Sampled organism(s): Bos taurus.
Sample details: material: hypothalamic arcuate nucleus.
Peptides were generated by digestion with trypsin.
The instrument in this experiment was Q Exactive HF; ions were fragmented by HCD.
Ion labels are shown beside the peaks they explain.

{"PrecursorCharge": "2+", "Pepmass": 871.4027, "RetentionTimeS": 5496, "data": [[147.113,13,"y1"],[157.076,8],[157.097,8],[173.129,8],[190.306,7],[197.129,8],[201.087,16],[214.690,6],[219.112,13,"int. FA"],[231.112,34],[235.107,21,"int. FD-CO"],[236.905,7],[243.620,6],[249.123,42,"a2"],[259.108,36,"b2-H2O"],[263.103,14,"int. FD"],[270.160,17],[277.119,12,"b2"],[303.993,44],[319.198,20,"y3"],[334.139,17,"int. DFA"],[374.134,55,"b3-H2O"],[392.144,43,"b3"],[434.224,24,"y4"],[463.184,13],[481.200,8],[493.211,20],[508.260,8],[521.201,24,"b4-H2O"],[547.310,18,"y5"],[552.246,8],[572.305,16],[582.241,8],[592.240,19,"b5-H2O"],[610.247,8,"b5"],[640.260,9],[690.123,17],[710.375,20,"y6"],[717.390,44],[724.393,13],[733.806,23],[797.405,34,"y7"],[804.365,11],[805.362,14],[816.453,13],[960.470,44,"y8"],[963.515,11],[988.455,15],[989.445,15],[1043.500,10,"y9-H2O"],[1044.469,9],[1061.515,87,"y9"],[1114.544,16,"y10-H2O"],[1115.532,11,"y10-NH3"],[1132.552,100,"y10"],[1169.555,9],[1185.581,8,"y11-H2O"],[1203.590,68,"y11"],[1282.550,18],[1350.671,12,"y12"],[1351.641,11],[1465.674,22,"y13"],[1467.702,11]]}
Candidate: EFDFAATYSYLDTAK (near certain, 99%)
Mods: none; Molecular formula: C81H112N16O27; Monoisotopic mass: 1740.7883 Da; Error: +1.5 ppm; Intensity explained: 62%; Taxon: Bos taurus; Order not shown by the fragments: E1-F2, T13-A14